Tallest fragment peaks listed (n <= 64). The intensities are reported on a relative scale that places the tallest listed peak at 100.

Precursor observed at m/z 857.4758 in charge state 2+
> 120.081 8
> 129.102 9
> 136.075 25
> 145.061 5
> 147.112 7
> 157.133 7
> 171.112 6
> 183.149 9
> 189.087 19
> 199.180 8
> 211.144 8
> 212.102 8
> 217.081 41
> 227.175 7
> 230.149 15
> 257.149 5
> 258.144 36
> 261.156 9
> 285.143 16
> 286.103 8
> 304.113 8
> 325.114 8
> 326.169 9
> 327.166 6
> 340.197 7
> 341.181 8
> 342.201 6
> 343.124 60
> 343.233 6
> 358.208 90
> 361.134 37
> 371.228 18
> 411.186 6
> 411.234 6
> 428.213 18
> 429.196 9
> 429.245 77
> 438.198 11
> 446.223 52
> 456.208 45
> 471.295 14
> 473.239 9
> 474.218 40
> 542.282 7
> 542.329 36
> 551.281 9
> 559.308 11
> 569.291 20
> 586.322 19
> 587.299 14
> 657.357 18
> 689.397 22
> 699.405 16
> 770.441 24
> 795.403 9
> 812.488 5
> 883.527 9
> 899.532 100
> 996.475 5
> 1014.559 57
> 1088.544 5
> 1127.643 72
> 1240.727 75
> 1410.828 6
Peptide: SESGIIIDPIFIAPNK (99%)
Intensity explained: 81%; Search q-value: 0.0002; Residues whose order the peaks leave open: S1-E2, P9-I10
Peak assignments: 120.08 -> imm(F), 129.10 -> y1-H2O, 145.06 -> internal-SG, 147.11 -> y1, 171.11 -> internal-GI, 183.15 -> internal-PI-CO, 189.09 -> a2, 199.18 -> internal-II-CO, 211.14 -> internal-PI, 212.10 -> internal-PN, 217.08 -> b2, 227.18 -> internal-II, 258.14 -> internal-SGI, 261.16 -> y2, 286.10 -> b3-H2O, 304.11 -> b3, 326.17 -> internal-IDP, 340.20 -> y3-H2O, 341.18 -> y3-NH3, 342.20 -> internal-IID, 343.12 -> b4-H2O, 358.21 -> y3, 361.13 -> b4, 371.23 -> internal-SGII, 411.23 -> y4-H2O, 429.25 -> y4, 446.22 -> a5, 456.21 -> b5-H2O, 471.30 -> internal-PIFI, 473.24 -> internal-DPIF, 474.22 -> b5, 542.33 -> y5, 559.31 -> a6, 569.29 -> b6-H2O, 587.30 -> b6, 689.40 -> y6, 899.53 -> y8, 1014.56 -> y9, 1127.64 -> y10, 1240.73 -> y11, 1410.83 -> y13

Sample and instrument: Conditions of this sample: organism: microbial mat metagenome (Epsilon- and Gammaproteobacteria); material: filamentous microbial biofilm; setting: shallow-water marine gas vent, about 3 m depth; extract: total protein, Laemmli buffer and urea, in-gel trypsin digest; method: label-free nanoLC-MS/MS, C18, Q Exactive HF, data-dependent acquisition. The proteins had been digested by trypsin.